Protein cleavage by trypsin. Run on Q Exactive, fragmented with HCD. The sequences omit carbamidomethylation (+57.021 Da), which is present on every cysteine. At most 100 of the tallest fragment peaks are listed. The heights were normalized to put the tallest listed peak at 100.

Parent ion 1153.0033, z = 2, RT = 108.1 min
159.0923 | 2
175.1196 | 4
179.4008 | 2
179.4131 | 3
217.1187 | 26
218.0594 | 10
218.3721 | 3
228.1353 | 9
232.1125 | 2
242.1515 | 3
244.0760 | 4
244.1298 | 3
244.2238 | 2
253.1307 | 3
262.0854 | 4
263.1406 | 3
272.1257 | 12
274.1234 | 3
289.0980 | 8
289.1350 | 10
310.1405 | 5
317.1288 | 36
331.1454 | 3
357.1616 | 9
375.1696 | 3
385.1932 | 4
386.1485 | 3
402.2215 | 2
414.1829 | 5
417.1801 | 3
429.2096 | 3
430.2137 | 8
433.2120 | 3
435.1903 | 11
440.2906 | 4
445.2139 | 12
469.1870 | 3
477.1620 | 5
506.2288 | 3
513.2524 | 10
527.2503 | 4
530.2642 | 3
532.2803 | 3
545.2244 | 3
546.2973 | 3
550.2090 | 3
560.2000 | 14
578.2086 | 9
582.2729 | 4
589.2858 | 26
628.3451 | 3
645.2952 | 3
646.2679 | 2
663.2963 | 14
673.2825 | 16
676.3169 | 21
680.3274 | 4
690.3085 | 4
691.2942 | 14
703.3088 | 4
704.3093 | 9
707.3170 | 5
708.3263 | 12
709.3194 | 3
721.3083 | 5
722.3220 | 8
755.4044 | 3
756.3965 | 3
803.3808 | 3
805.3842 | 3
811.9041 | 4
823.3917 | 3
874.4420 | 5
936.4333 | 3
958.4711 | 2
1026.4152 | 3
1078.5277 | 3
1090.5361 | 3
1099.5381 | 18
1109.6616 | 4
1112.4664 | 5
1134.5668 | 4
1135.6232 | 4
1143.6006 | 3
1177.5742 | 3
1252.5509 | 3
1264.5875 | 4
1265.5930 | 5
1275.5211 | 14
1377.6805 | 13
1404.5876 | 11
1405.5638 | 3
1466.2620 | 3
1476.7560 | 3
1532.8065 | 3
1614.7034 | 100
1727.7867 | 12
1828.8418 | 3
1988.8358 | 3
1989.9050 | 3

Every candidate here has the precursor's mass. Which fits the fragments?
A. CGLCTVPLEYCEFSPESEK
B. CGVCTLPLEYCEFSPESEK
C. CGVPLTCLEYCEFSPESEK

B: CGVCTLPLEYCEFSPESEK. How many b and y ions match? 10 for A, 14 for B and 10 for C.

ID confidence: confident
Assigned peaks:
| m/z | ion |
|---|---|
| 218.06 | b2 |
| 244.08 | int CT-H2O |
| 262.09 | int CT |
| 289.14 | a3 |
| 317.13 | b3 |
| 357.16 | int CTL-H2O |
| 375.17 | int CTL |
| 477.16 | b4 |
| 560.20 | b5-H2O |
| 578.21 | b5 |
| 589.29 | y5 |
| 663.30 | a6 |
| 673.28 | b6-H2O |
| 676.32 | y6 |
| 691.29 | b6 |
| 805.38 | y7-H2O |
| 823.39 | y7 |
| 1112.47 | y9 |
| 1275.52 | y10 |
| 1404.59 | y11 |
| 1614.70 | y13 |
| 1727.79 | y14 |
| 1828.84 | y15 |